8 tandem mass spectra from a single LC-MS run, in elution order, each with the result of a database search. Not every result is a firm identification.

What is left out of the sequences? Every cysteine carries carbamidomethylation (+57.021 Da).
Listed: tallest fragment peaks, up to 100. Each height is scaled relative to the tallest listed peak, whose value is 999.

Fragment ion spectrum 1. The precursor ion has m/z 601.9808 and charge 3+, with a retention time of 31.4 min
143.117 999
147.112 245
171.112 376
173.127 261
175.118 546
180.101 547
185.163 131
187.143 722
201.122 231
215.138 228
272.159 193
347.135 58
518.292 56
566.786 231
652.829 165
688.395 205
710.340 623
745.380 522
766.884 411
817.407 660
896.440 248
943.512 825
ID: GITIN[Deamidated]TAHVEYETAKR 0.90
Precursor mass error: +2.4 ppm
Bond coverage: 7 of 15
Order not shown by the fragments: G1-I2, T6-A7, H8-V9, E10-K15
Peak assignments: a2 = 143.12 | b2 = 171.11 | y1 = 175.12 | internal IT-28 = 187.14 | internal IT = 215.14 | b3 = 272.16 | y9(2+) = 566.79 | y11(2+) = 652.83 | y12(2+) = 710.34 | y13(2+) = 766.88 | y14(2+) = 817.41 | y7 = 896.44

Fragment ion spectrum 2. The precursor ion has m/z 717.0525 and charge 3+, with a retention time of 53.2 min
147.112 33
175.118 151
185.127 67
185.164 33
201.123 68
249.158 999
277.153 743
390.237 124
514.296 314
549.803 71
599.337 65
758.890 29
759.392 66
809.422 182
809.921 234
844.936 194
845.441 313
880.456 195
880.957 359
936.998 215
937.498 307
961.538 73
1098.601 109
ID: YLLAATFGN[Deamidated]VHGVYKPGNVK 0.95
Precursor mass error: -0.5 ppm
Bond coverage: 10 of 19
Order not shown by the fragments: Y1-L2, F7-N9, G12-K15, P16-V19
Peak assignments: y1 = 147.11 | internal LA = 185.13 | a2 = 249.16 | b2 = 277.15 | b3 = 390.24 | y5 = 514.30 | y10(2+) = 549.80 | y11(2+) = 599.34 | y14(2+) = 758.89 | y15(2+) = 809.42 | y15(2+)+i = 809.92 | y16(2+) = 844.94 | y16(2+)+i = 845.44 | y17(2+) = 880.46 | y17(2+)+i = 880.96 | y18(2+) = 937.00 | y18(2+)+i = 937.50 | y9 = 961.54 | y10 = 1098.60

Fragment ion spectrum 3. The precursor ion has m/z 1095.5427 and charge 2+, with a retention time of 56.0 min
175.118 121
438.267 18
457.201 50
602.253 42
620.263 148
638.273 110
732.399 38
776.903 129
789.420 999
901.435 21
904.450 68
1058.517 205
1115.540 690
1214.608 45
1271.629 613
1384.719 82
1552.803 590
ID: AAYSSGTPAIGVGPGN[Deamidated]GPAFIER 0.90
Precursor mass error: -2.0 ppm
Bond coverage: 10 of 22
Order not shown by the fragments: A1-T7, P8-A9, P14-G15, P18-E22
Peak assignments: y1 = 175.12 | internal PAIGV = 438.27 | b7-18 = 620.26 | b7 = 638.27 | y6 = 732.40 | y16(2+) = 776.90 | y7 = 789.42 | b10-18 = 901.44 | y8 = 904.45 | y10 = 1058.52 | y11 = 1115.54 | y12 = 1214.61 | y13 = 1271.63 | y14 = 1384.72 | y16 = 1552.80

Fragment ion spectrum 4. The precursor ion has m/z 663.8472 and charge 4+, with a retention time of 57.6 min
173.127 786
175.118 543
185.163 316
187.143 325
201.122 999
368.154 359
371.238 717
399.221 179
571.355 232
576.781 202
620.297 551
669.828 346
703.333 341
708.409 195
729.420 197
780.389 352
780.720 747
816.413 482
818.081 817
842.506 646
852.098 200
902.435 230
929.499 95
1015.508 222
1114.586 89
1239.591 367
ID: VTIGFRPESLDVVSAQ[Deamidated]DEHSIPVR 0.85
Precursor mass error: +1.6 ppm
Bond coverage: 9 of 23
Order not shown by the fragments: V1-T2, G4-V12, A15-E18, S20-I21, P22-V23
Peak assignments: a2 = 173.13 | y1 = 175.12 | b2 = 201.12 | y3 = 371.24 | y5 = 571.36 | y10(2+) = 576.78 | y11(2+) = 620.30 | y12(2+) = 669.83 | y6 = 708.41 | y21(3+) = 780.39 | y21(3+)+i = 780.72 | y22(3+) = 818.08 | y11 = 1239.59

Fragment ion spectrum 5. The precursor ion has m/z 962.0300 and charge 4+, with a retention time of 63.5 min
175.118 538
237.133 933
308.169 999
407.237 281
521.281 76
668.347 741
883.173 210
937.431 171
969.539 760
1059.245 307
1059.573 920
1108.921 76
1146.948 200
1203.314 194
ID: VHAVNFPGDPYPIHIDATFVPLRPGLIINNPHRR via the M+2 peak 0.55
Peak assignments: y1 = 175.12 | b2 = 237.13 | b3 = 308.17 | b4 = 407.24 | b5 = 521.28 | b6 = 668.35 | y25(3+) = 969.54 | y28(3+) = 1059.25 | y28(3+)+i = 1059.57

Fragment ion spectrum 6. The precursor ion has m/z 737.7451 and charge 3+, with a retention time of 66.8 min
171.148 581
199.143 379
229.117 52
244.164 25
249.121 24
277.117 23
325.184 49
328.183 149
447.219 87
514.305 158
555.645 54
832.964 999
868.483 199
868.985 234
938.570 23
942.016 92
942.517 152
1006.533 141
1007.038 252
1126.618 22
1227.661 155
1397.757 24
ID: VVEFAPGLGITAAEILDRNPK via the M+1 peak 0.90
Bond coverage: 9 of 20
Order not shown by the fragments: P6-L8, G9-I10, A12-D17, R18-N19, P20-K21
Peak assignments: a2 = 171.15 | b2 = 199.14 | internal VE = 229.12 | y2 = 244.16 | internal EF-28 = 249.12 | internal EF = 277.12 | internal PGLG = 325.18 | b3 = 328.18 | internal VEFA = 447.22 | y4 = 514.31 | y16(2+) = 832.96 | y17(2+) = 868.48 | y17(2+)+i = 868.99 | y18(2+) = 942.02 | y18(2+)+i = 942.52 | y19(2+) = 1006.53 | y19(2+)+i = 1007.04 | y10 = 1126.62 | y11 = 1227.66 | y13 = 1397.76

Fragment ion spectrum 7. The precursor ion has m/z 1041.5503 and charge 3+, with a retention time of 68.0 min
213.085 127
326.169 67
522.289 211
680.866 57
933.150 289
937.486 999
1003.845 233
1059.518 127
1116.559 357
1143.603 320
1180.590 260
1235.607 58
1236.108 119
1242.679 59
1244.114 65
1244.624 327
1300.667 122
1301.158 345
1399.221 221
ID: IPDPVLQQLEDPTSLDVTVNDAFRPVSR via the M+1 peak 0.50 or IPDPVLQQ[Deamidated]LEDPTSLDVTVNDAFRPVSR 0.05
Deamidation and a 13C precursor both add about 1 Da.
Peak assignments (top candidate): internal PD = 213.09 | b3 = 326.17 | b5 = 522.29 | y12(2+) = 680.87 | y17(2+) = 937.49 | y19(2+) = 1059.52 | y22-17(2+) = 1235.61 | y22-17(2+)+i = 1236.11 | y22(2+) = 1244.11 | y11-17 = 1244.62 | y23(2+) = 1300.67 | y23(2+)+i = 1301.16

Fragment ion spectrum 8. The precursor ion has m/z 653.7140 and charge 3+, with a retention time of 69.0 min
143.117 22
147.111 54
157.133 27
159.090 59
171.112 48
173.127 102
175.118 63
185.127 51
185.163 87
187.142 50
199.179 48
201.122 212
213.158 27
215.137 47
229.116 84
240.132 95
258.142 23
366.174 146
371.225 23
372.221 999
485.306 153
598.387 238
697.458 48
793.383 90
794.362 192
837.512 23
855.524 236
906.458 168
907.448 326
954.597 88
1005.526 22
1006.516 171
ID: EHVLQADLVVGTVLIPGAK 0.99
Precursor mass error: +0.1 ppm
Bond coverage: 11 of 18
Order not shown by the fragments: E1-V3, Q5-D7, G11-T12, P16-A18
Peak assignments: y1 = 147.11 | internal VL-28 = 185.16 | y2-17 = 201.12 | internal VL = 213.16 | internal DL = 229.12 | b4(2+) = 240.13 | y3-17 = 258.14 | b3 = 366.17 | internal GTVL = 371.23 | y4 = 372.22 | y5 = 485.31 | y6 = 598.39 | y7 = 697.46 | b7 = 793.38 | y9-18 = 837.51 | y9 = 855.52 | b8 = 906.46 | y10 = 954.60 | b9 = 1005.53

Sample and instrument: Shotgun palaeoproteomics of ancient human dental calculus from Mongol-era elite individuals in permafrost burials was used to detect dietary proteins, especially milk proteins from yak, horse, cattle and sheep/goat. Calculus from 11 adult individuals was analysed, one run per individual, with no experimental groups. Sample details: organism: Homo sapiens; material: dental calculus (archaeological); extract: SP3 protein extraction, trypsin digest. The proteins were cleaved with trypsin.